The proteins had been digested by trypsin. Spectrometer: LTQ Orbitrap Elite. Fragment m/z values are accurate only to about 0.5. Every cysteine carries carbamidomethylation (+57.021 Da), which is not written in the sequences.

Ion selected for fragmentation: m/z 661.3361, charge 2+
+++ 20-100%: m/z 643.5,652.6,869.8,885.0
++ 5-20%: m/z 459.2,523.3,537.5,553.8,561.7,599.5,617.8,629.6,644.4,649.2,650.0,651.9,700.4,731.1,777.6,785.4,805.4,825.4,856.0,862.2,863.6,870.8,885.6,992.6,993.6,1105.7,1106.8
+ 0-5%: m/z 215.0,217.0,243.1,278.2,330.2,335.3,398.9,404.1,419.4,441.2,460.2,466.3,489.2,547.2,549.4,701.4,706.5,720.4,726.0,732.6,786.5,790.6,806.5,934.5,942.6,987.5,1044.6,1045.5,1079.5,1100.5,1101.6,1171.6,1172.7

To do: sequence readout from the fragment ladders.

The precursor at m/z 661.3361 with charge 2+ has a neutral mass of 1320.658 Da.

y series | from C-terminus | start H2O + H+ (19.018):
y ion 335.3: +316.3 = a gap that fits C(+57.02) + R (order open)
y ion 466.3: +131.0 = M
y ion 537.5: +71.2 = A
y ion 700.4: +162.9 = Y
y ion 863.6: +163.2 = Y
y ion 992.6: +129.0 = E
y ion 1105.7: +113.1 = L/I
From the last y ion up to MH+: 216.0 = a gap that fits D + T, or E + S (order open)

b ladder from the N-terminus, baseline proton = 1.007:
b ion 330.2: +329.2 = a stretch of undetermined residues
b ion 459.2: +129.0 = E
b ion 785.4: +326.2 = tentatively Y + Y
b ion 987.5: +202.1 = a gap that fits A + M, or D + S, or T + T (order open)
b ion 1100.5: +113.0 = L/I
b ion 1171.6: +71.1 = A
The last b ion falls 132.1 short of MH+ minus water, which corresponds to a stretch of undetermined residues

Reading, N- to C-terminus: (216.0 Da)LEYYAMLA(132.1 Da) (unresolved stretches are given as masses). Each L may be isoleucine.

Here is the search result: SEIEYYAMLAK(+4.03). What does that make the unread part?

SE weighs 216.075, for the gap of 216.0.
K(+4.03) weighs 132.120, for the gap of 132.1.
Calculated mass 1320.657 Da; observed 1320.658 Da.

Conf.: very strong, 99%
Annotated peaks: 335.3 y3, 466.3 y4, 537.5 y5, 700.4 y6, 863.6 y7, 992.6 y8, 1105.7 y9, 617.8 y10^2, 330.2 b3, 459.2 b4, 785.4 b6, 987.5 b8, 1100.5 b9, 1171.6 b10, 441.2 b4-H2O, 652.6 prec-H2O^2, 701.4 y6 13C, 993.6 y8 13C, 1101.6 b9 13C, 1106.8 y9 13C, 1172.7 b10 13C